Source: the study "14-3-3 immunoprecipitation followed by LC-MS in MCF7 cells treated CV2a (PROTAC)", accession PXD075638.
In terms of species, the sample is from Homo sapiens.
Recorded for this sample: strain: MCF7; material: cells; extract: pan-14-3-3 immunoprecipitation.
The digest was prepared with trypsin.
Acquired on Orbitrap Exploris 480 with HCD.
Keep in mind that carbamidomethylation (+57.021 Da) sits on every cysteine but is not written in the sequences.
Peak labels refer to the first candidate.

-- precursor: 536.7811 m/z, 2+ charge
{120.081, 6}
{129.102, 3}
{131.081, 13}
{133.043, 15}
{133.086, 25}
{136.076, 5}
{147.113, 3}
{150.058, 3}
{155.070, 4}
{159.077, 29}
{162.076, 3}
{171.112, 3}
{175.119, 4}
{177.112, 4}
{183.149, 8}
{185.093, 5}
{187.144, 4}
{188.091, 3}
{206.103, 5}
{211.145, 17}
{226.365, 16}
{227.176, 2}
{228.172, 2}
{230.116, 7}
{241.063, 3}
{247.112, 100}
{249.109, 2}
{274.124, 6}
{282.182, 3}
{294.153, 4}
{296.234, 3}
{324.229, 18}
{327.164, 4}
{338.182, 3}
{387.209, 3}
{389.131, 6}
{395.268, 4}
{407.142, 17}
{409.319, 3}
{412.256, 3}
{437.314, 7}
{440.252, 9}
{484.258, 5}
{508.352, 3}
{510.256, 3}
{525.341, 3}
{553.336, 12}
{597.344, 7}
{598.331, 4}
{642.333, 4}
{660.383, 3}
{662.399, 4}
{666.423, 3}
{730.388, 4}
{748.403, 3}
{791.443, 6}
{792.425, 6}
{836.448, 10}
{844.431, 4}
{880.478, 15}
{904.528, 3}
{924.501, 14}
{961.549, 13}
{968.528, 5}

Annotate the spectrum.
150.06 is y1, 247.11 is y2, 407.14 is y3, 159.08 is b2, 230.12 is b3, 327.16 is b4, 440.25 is b5, 553.34 is b6, 666.42 is b7, 389.13 is y3-H2O, 131.08 is a2, 412.26 is a5, 525.34 is a6, 282.18 is int APL, 324.23 is int PLI, 387.21 is int IIC, 395.27 is int APLI, 437.31 is int PLII, 484.26 is int IICP, 597.34 is int PLIIC, 133.04 is imm C(cam)

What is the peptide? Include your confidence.
SAAPLIICPM - very strong

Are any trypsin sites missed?
None present.

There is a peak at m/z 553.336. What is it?
Peak at m/z 553.336, assigned b6: the first 6 residues (SAAPLI), charge 1+.

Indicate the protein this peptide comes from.
Zinc finger protein RFP (TRIM27, P14373), residues 483 to 492.

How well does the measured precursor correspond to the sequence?
The computed m/z is 536.7801; the error is therefore +1.8 ppm.